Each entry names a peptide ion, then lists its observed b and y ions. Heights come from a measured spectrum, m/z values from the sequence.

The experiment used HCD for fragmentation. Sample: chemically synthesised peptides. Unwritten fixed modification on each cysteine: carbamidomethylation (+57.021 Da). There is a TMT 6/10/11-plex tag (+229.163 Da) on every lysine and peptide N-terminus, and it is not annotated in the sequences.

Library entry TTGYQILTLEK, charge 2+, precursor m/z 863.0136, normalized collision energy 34
[331.218, 55] [b1]
[376.276, 100] [y1]
[432.266, 30] [b2]
[489.287, 27] [b3]
[505.318, 50] [y2]
[618.402, 34] [y3]
[652.350, 33] [b4]
[719.450, 55] [y4]
[780.409, 59] [b5]
[832.534, 53] [y5]
[893.493, 42] [b6]
[945.618, 20] [y6]
[1006.577, 28] [b7]
[1073.677, 14] [y7]
[1107.625, 16] [b8]
[1220.709, 6] [b9]
[1236.740, 5] [y8]
[1293.762, 9] [y9]
[1349.751, 12] [b10]
[1394.809, 10] [y10]

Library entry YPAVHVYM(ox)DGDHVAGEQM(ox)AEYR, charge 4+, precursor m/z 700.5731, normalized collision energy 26
[338.182, 21] [y2]
[393.234, 3] [b1]
[399.229, 76] [b5++]
[448.763, 38] [b6++]
[530.295, 7] [b7++]
[535.732, 7] [y9++]
[538.262, 10] [y4]
[544.256, 100] [b12+++]
[561.323, 7] [b3]
[577.278, 48] [b13+++]
[585.266, 7] [y10++]
[600.957, 45] [b14+++]
[603.813, 3] [b8++]
[619.965, 10] [b15+++]
[653.796, 7] [y11++]
[660.392, 38] [b4]
[661.326, 10] [b9++]
[662.979, 14] [b16+++]
[689.837, 7] [b10++]
[705.665, 17] [b17+++]
[713.967, 10] [y18+++]
[739.820, 14] [y13++]
[747.350, 28] [b11++]
[754.677, 7] [b18+++]
[813.356, 10] [y6]
[815.880, 28] [b12++]
[821.370, 10] [b20+++]
[870.851, 3] [y15++]
[942.399, 7] [y7]
[952.383, 28] [y16++]
[993.964, 3] [b16++]
[999.420, 28] [y8]
[1001.917, 14] [y17++]
[1070.457, 52] [y9]
[1169.526, 7] [y10]

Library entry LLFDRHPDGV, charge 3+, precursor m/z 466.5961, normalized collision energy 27
[118.086, 6] [y1]
[175.108, 8] [y2]
[290.135, 4] [y3]
[340.677, 7] [y6++]
[343.254, 4] [b1]
[387.187, 38] [y4]
[437.771, 32] [b5++]
[456.338, 9] [b2]
[506.301, 100] [b6++]
[554.827, 5] [b7++]
[612.340, 29] [b8++]
[640.851, 34] [b9++]
[680.347, 1] [y6]
[718.434, 8] [b4]
[795.374, 3] [y7]
[874.535, 6] [b5]

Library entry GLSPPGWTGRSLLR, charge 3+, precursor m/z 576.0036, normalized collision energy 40
[175.119, 81] [y1]
[287.192, 14] [b1]
[288.203, 6] [y2]
[351.224, 3] [y6++]
[400.276, 31] [b2]
[401.287, 7] [y3]
[401.748, 2] [y7++]
[487.308, 100] [b3]
[488.319, 26] [y4]
[494.788, 1] [y8++]
[571.825, 8] [y10++]
[584.361, 2] [b4]
[620.352, 34] [y11++]
[663.362, 8] [b11++]
[663.867, 15] [y12++]
[719.904, 9] [b12++]
[720.410, 11] [y13++]
[738.435, 26] [b6]
[776.446, 13] [b13++]
[802.489, 3] [y7]
[924.514, 5] [b7]
[1045.590, 3] [y9]
[1142.643, 6] [y10]
[1239.696, 5] [y11]

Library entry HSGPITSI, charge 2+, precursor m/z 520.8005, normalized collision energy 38
[110.071, 1] [immonium H]
[132.102, 12] [y1]
[219.134, 34] [y2]
[304.671, 31] [b4++]
[320.182, 5] [y3]
[361.213, 22] [b5++]
[367.229, 25] [b1]
[411.737, 9] [b6++]
[454.261, 16] [b2]
[455.253, 8] [b7++]
[511.283, 100] [b3]
[608.335, 6] [b4]
[721.419, 30] [b5]
[822.467, 5] [b6]
[909.499, 2] [b7]

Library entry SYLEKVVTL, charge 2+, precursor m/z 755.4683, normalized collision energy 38
[233.150, 7] [y2]
[317.202, 34] [b1]
[480.266, 27] [b2]
[540.329, 77] [b5++]
[589.863, 100] [b6++]
[593.350, 21] [b3]
[639.397, 71] [b7++]
[689.921, 24] [b8++]
[722.392, 27] [b4]
[788.544, 11] [y5]
[917.587, 7] [y6]
[1030.671, 4] [y7]
[1079.650, 3] [b5]
[1178.719, 3] [b6]
[1193.734, 5] [y8]

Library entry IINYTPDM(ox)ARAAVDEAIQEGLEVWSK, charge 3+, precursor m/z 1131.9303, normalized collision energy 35
[343.254, 100] [b1]
[376.276, 51] [y1]
[456.338, 43] [b2]
[463.308, 65] [y2]
[570.381, 41] [b3]
[649.387, 73] [y3]
[710.876, 3] [b10++]
[733.445, 27] [b4]
[748.456, 32] [y4]
[834.492, 46] [b5]
[877.498, 24] [y5]
[888.961, 14] [b14++]
[953.483, 5] [b15++]
[989.001, 5] [b16++]
[990.582, 8] [y6]
[1045.543, 5] [b17++]
[1046.572, 41] [b7]
[1047.604, 57] [y7]
[1101.092, 16] [y18++]
[1109.572, 3] [b18++]
[1174.609, 14] [y19++]
[1176.646, 19] [y8]
[1304.705, 14] [y9]
[1417.789, 5] [y10]
[1488.826, 5] [y11]
[1617.869, 16] [y12]

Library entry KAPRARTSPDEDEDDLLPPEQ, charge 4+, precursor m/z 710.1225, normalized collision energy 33
[147.076, 11] [y1]
[276.119, 1] [y2]
[294.218, 1] [b1++]
[373.172, 16] [y3]
[470.225, 100] [y4]
[513.644, 13] [b10+++]
[556.658, 2] [b11+++]
[587.428, 1] [b1]
[595.000, 14] [b12+++]
[638.014, 2] [b13+++]
[676.357, 13] [b14+++]
[714.699, 91] [b15+++]
[752.394, 66] [b16+++]
[769.962, 3] [b10++]
[790.089, 63] [b17+++]
[822.439, 2] [b18+++]
[1014.032, 1] [b14++]
[1071.545, 6] [b15++]
[1128.087, 5] [b16++]

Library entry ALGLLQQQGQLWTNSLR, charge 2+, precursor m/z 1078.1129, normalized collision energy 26
[175.119, 46] [y1]
[288.203, 12] [y2]
[301.207, 74] [b1]
[375.235, 16] [y3]
[414.291, 94] [b2]
[471.313, 43] [b3]
[489.278, 23] [y4]
[584.397, 100] [b4]
[590.326, 54] [y5]
[697.481, 85] [b5]
[776.405, 43] [y6]
[825.540, 48] [b6]
[889.489, 17] [y7]
[928.013, 7] [y16++]
[953.598, 30] [b7]
[1017.548, 9] [y8]
[1074.569, 35] [y9]
[1081.657, 29] [b8]
[1138.678, 9] [b9]
[1202.628, 22] [y10]
[1266.737, 13] [b10]
[1330.686, 22] [y11]
[1379.821, 16] [b11]
[1458.745, 22] [y12]
[1565.900, 13] [b12]
[1571.829, 13] [y13]
[1741.934, 10] [y15]

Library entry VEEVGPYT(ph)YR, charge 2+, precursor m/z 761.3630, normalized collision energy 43
[175.119, 57] [y1]
[329.239, 40] [b1]
[338.182, 38] [y2]
[458.281, 49] [b2]
[587.324, 100] [b3]
[686.392, 24] [b4]
[743.414, 57] [b5]
[1003.530, 3] [b7]

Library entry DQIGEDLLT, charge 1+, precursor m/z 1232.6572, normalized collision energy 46
[345.197, 100] [b1]
[473.256, 43] [b2]
[586.340, 5] [b3]
[643.361, 6] [b4]
[772.404, 3] [b5]
[887.431, 5] [b6]

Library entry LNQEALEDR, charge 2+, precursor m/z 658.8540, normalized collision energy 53
[175.119, 100] [y1]
[290.146, 26] [y2]
[343.254, 29] [b1]
[419.188, 2] [y3]
[457.297, 24] [b2]
[532.273, 1] [y4]
[585.356, 14] [b3]
[603.310, 3] [y5]
[714.398, 11] [b4]
[785.435, 2] [b5]